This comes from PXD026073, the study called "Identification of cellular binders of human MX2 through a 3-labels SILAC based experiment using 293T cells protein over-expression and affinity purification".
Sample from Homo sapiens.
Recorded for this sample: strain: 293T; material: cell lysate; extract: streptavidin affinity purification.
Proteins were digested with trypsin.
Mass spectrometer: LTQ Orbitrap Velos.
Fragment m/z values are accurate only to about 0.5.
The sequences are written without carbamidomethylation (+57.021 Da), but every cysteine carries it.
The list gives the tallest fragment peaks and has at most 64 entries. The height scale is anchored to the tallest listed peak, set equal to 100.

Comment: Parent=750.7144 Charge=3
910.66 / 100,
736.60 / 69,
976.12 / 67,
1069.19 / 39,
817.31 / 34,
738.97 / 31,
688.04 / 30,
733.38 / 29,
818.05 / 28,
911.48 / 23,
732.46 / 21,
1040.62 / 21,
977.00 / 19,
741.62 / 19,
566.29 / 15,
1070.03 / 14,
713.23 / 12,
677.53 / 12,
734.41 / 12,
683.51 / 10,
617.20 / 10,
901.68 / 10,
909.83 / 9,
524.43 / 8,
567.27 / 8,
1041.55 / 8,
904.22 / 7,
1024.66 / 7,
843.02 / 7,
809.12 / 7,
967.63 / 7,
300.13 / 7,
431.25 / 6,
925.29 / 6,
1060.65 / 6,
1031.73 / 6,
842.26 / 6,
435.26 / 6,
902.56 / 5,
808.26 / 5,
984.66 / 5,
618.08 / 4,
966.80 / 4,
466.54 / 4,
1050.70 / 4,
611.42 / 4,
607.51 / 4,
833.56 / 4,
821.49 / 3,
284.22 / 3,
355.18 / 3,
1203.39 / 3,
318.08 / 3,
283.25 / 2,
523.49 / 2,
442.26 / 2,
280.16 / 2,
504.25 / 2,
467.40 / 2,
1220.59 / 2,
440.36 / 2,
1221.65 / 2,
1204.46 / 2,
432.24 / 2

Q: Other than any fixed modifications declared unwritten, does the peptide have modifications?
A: Yes (a SILAC label on K13, a SILAC label on K18 and a SILAC label on K19).

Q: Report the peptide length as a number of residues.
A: 19 residues long.

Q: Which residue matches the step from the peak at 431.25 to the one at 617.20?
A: The gap amounts to 185.95; the matching residue is tryptophan (W) at residue mass 186.08.

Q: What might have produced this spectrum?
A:
#1 LGEMWNNTAADDK(+4)QPYEK(+4)K(+4) (0.99)

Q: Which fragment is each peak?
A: y2 283.25, b3 300.13, b4 431.25, b4 M+1 432.24, y8²⁺ 524.43, b5 617.20, b5 M+1 618.08, b6-H2O or y18³⁺ 713.23, y14²⁺ 817.31, y15-H2O²⁺ 901.68, y15²⁺ 910.66, y16²⁺ 976.12, b17²⁺ 984.66, y17²⁺ 1040.62, b18²⁺ 1050.70, y18²⁺ 1069.19, b11 1203.39, b11 M+1 1204.46

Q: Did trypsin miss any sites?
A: Count: 0.

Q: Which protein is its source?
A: High mobility group protein B1 (HMGB1, P09429), residues 129 to 147.

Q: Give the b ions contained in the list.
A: b3, b4, b5, b11, b17 and b18.

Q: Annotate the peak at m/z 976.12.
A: The peak at m/z 976.12 belongs to y16²⁺, i.e. the last 16 residues (MWNNTAADDKQPYEKK), charge 2+.